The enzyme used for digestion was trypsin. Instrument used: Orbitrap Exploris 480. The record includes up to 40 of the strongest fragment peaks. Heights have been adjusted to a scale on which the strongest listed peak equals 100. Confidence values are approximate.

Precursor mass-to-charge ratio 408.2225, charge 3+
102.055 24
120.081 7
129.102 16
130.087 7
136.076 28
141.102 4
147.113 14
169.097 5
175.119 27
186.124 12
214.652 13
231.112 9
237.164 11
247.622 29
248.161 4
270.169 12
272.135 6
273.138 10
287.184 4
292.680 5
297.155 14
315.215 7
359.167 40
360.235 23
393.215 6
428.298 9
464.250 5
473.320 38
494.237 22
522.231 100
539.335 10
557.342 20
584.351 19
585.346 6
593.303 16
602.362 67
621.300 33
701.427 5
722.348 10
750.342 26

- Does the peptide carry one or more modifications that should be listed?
  Yes, carbamidomethylation on K8.

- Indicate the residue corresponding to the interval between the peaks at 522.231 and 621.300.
  A difference of 99.069 is observed; it matches valine (V), residue mass 99.068.

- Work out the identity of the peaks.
  102.055 immonium E
136.076 immonium Y
175.119 y1
237.164 y3 2+
272.135 internal-RD
292.680 y4-H2O 2+
359.167 b3
360.235 y2
473.320 y3
494.237 a4
522.231 b4
584.351 y4-H2O
593.303 a5
602.362 y4
621.300 b5
701.427 y5
722.348 a6
750.342 b6

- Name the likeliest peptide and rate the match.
  SRDYVELK[Carbamidomethyl]R [0.90]

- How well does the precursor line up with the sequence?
  Error in ppm: -0.7 (calculated m/z 408.2228).

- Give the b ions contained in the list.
  b3, b4, b5 and b6.

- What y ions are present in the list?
  y1, y2, y3, y4 and y5.